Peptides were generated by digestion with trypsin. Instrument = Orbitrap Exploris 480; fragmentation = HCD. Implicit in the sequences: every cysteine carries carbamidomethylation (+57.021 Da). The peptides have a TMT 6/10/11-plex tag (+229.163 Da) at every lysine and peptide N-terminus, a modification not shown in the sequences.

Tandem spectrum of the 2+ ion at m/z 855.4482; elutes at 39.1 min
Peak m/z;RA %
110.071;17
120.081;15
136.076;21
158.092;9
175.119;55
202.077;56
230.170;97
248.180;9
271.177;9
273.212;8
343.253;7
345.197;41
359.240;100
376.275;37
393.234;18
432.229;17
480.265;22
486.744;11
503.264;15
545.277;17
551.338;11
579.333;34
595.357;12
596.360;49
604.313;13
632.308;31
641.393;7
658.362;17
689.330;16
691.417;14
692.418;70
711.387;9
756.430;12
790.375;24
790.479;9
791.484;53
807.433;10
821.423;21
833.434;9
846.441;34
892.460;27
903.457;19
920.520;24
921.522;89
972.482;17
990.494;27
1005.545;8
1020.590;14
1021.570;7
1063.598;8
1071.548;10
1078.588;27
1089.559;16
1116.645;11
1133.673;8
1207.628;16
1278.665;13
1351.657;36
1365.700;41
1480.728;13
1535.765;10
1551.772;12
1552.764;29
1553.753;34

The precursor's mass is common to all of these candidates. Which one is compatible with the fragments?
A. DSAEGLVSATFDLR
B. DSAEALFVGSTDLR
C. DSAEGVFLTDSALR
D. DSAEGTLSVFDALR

Which one? D, DSAEGTLSVFDALR. b and y ions with a match: 13 for A, 11 for B, 15 for C and 21 for D.

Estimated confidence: 99%
Labelled peaks:
120.081	F immonium
158.092	y1-NH3
175.119	y1
230.170	whole tag
271.177	y2-NH3
345.197	b1
359.240	y3
432.229	b2
503.264	b3
604.313	y11++
632.308	b4
689.330	b5
790.375	b6
807.433	y7
846.441	parent-H2O++
903.457	b7
920.520	y8
972.482	b8-H2O
990.494	b8
1021.570	y9
1071.548	b9-H2O
1078.588	y10
1089.559	b9
1207.628	y11
1278.665	y12
1351.657	b11
1365.700	y13
1535.765	b13